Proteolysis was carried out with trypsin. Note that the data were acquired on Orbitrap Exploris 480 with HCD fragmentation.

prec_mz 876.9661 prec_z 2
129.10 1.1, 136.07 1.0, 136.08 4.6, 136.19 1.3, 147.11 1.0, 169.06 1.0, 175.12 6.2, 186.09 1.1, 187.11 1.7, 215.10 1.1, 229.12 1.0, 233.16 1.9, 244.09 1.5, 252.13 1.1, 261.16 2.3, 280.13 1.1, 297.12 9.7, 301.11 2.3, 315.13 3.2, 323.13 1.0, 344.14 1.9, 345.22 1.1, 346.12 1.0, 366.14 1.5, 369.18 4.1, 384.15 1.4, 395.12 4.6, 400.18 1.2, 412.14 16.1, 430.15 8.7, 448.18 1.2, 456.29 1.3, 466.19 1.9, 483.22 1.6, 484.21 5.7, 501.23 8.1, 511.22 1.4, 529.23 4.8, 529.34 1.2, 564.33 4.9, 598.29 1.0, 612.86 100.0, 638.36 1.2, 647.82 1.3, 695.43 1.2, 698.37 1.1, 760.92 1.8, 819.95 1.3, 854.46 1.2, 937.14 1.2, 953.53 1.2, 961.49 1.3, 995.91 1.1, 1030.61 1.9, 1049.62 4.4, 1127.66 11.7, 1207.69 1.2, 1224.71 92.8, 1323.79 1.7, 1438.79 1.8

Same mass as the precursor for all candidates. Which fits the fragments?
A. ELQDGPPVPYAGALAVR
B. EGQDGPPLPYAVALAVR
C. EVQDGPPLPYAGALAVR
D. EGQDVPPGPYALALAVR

It's D: EGQDVPPGPYALALAVR. Matched b and y ions by option: 3 for A, 7 for B, 10 for C and 12 for D.

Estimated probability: 0.99
Peak labels: y(1) at 175.12 | y(3) at 345.22 | y(5) at 529.34 | y(10) at 1030.61 | y(11) at 1127.66 | y(11)^2+ at 564.33 | y(12) at 1224.71 | y(12)^2+ at 612.86 | y(14) at 1438.79 | b(3) at 315.13 | b(4) at 430.15 | b(5) at 529.23 | y(12)-NH3 at 1207.69 | b(2)-H2O at 169.06 | b(3)-H2O at 297.12 | b(4)-H2O at 412.14 | b(5)-H2O at 511.22 | a(5) at 501.23 | int(GQ) at 186.09 | int(DV-CO) at 187.11 | int(DV) at 215.10 | int(QD) at 244.09 | int(PPG) at 252.13 | int(GQD) at 301.11 | int(GQDV) at 400.18